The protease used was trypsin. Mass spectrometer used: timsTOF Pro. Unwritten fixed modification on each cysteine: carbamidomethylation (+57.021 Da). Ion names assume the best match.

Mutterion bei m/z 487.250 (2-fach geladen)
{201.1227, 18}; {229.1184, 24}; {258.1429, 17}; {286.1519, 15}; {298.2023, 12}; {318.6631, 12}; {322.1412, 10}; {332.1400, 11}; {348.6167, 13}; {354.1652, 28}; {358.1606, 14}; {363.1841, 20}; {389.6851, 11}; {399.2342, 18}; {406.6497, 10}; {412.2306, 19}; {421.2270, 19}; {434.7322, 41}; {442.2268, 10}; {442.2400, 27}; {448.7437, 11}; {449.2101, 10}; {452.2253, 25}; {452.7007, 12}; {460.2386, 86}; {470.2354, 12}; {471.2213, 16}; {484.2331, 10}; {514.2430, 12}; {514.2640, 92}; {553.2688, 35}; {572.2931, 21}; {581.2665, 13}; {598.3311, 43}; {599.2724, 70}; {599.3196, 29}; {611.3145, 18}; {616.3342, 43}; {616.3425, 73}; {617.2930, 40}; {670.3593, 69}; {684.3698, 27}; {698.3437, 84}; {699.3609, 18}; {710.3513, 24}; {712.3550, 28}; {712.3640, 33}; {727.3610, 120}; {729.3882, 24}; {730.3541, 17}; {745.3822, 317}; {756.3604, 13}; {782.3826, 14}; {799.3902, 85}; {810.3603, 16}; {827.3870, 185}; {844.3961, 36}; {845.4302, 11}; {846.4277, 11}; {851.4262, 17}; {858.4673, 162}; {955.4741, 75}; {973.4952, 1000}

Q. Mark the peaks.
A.
363.1841  y3 +SEK
460.2386  y4 +P
616.3425  y5 +R
745.3822  y6 +E
858.4673  y7 +L
229.1184  b2 +DL
358.1606  b3 +E
514.2640  b4 +R
611.3145  b5 +P
698.3437  b6 +S
827.3870  b7 +E
258.1429  y2-18
442.2268  y4-18
598.3311  y5-18
599.3196  y5-17
421.2270  y7-17(2+)
810.3603  b7-17
201.1227  a2
799.3902  a7
973.4952  prec
399.2342  int LER
470.2354  int ERPS

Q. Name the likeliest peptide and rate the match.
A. DLERPSEK (prob. 99%)

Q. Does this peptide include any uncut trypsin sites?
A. The peptide contains none.

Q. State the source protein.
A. Ubiquinol oxidase subunit 2 (qoxA, A0A0H3C994), residues 263 to 270.

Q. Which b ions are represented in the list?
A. b2, b3, b4, b5, b6 and b7.

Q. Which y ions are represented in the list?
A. y3, y4, y5, y6 and y7.